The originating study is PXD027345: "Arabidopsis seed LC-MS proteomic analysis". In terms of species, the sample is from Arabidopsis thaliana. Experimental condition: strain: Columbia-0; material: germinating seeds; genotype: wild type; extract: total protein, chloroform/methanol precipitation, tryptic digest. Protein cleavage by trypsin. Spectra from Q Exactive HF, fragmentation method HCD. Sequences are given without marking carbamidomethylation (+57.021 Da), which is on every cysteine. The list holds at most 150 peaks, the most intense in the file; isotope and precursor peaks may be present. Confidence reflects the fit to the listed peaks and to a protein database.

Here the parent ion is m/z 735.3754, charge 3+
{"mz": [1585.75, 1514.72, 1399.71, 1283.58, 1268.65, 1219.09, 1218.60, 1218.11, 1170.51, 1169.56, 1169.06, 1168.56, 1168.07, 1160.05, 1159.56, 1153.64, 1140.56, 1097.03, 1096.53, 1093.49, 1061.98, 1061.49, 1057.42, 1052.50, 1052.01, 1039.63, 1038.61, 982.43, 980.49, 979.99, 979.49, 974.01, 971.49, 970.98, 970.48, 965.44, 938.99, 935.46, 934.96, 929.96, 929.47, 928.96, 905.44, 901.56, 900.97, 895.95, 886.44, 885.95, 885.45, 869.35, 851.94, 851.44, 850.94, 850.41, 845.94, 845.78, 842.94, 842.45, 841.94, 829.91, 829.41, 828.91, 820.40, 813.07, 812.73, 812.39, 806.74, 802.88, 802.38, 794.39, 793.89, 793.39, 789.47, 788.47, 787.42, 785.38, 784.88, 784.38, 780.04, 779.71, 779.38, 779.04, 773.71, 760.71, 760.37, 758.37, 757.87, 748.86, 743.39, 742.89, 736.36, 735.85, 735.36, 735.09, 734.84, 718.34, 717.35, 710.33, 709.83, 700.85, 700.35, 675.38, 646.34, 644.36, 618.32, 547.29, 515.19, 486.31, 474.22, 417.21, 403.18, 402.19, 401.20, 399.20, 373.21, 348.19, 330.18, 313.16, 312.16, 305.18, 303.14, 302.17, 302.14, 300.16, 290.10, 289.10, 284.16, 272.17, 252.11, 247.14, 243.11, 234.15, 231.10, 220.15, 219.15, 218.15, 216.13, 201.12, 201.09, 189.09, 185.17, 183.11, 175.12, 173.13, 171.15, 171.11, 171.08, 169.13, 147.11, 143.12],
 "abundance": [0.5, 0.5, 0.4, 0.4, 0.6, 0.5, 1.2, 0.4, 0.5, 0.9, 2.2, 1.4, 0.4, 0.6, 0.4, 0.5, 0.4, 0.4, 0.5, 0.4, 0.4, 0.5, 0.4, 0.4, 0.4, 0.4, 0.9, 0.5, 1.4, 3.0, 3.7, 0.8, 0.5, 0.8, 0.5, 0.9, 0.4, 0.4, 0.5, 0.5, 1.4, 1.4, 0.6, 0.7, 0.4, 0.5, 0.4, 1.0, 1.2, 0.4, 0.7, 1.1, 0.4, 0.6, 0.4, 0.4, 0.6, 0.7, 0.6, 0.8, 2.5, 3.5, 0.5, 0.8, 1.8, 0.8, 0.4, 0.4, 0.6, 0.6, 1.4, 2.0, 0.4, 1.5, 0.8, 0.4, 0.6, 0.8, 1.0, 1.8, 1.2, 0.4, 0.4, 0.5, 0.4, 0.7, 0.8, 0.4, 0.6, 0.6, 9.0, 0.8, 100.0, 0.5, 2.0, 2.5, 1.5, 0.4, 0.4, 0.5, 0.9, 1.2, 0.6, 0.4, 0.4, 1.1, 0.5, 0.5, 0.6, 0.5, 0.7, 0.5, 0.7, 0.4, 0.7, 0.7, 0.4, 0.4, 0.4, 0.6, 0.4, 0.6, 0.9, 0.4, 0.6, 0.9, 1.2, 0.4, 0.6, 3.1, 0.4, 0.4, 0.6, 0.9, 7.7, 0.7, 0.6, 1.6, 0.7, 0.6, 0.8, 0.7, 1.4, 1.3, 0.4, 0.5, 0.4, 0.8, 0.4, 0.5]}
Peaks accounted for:
m/z 171.08: int. TS-H2O
m/z 189.09: int. TS
m/z 201.12: y2-NH3
m/z 216.13: int. SK
m/z 218.15: y2
m/z 219.15: a2
m/z 220.15: a2 13C
m/z 243.11: int. NQ
m/z 247.14: b2
m/z 284.16: int. TSL-H2O
m/z 302.17: int. TSL
m/z 305.18: y3
m/z 330.18: b3-H2O
m/z 348.19: b3
m/z 373.21: int. TSLA
m/z 417.21: b4-H2O
m/z 547.29: y5
m/z 675.38: y6
m/z 700.35: y12(2+)
m/z 700.85: y12(2+) 13C
m/z 748.86: y13-H2O(2+)
m/z 757.87: y13(2+)
m/z 758.37: y13(2+) 13C
m/z 784.38: y14-H2O(2+)
m/z 784.88: y14-H2O(2+) 13C
m/z 785.38: y14-H2O(2+) 13C2
m/z 788.47: y7
m/z 789.47: y7 13C
m/z 793.39: y14(2+)
m/z 793.89: y14(2+) 13C
m/z 794.39: y14(2+) 13C2
m/z 820.40: y15-NH3(2+)
m/z 828.91: y15(2+)
m/z 829.41: y15(2+) 13C
m/z 829.91: y15(2+) 13C2
m/z 885.45: y16(2+)
m/z 885.95: y16(2+) 13C
m/z 886.44: y16(2+) 13C2
m/z 901.56: y8
m/z 928.96: y17(2+)
m/z 929.47: y17(2+) 13C
m/z 929.96: y17(2+) 13C2
m/z 970.48: y18-H2O(2+)
m/z 970.98: y18-NH3(2+)
m/z 971.49: y18-NH3(2+) 13C
m/z 979.49: y18(2+)
m/z 979.99: y18(2+) 13C
m/z 980.49: y18(2+) 13C2
m/z 1038.61: y9
m/z 1153.64: y10
m/z 1268.65: y11
m/z 1399.71: y12
m/z 1514.72: y13
m/z 1585.75: y14
Suggested sequence: FVTSLAADMDDHILKNQSKA, probability 99%
Mods: none; Formula: C95H154N26O32S; Mass error: +4.6 ppm; Bonds covered: 16 of 19; Protein: (thale cress) hypothetical protein (At1g14950, A0A178W9B3); Location: 136-155; Species: Arabidopsis thaliana